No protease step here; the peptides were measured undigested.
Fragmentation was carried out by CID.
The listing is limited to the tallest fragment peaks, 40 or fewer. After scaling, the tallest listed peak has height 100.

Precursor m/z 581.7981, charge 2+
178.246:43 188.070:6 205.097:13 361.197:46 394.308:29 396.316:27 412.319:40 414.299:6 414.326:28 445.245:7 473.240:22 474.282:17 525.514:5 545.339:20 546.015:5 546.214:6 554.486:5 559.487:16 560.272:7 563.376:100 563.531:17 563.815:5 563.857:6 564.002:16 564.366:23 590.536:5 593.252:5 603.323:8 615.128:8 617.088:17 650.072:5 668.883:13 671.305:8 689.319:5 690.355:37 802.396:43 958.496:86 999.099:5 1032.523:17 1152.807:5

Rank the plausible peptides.
[Gln->pyro-Glu]-QTFLSEIRW
Certainty: 99%
Not ruled out: nothing close

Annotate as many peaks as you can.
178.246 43 ?
188.070 6 ?
205.097 13 y1
361.197 46 y2
394.308 29 ?
396.316 27 ?
412.319 40 ?
414.299 6 ?
414.326 28 ?
445.245 7 a4
473.240 22 b4
474.282 17 y3
525.514 5 ?
545.339 20 ?
546.015 5 ?
546.214 6 ?
554.486 5 ?
559.487 16 ?
560.272 7 b5
563.376 100 ?
563.531 17 ?
563.815 5 ?
563.857 6 ?
564.002 16 ?
564.366 23 ?
590.536 5 ?
593.252 5 ?
603.323 8 y4
615.128 8 ?
617.088 17 ?
650.072 5 ?
668.883 13 ?
671.305 8 b6-H2O
689.319 5 b6
690.355 37 y5
802.396 43 b7
958.496 86 b8
999.099 5 ?
1032.523 17 ?
1152.807 5 ?

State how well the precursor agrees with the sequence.
The computed m/z is 581.7982; the error is therefore -0.2 ppm.

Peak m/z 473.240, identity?
m/z 473.240: b4, the first 4 residues (QTFL), charge 1+.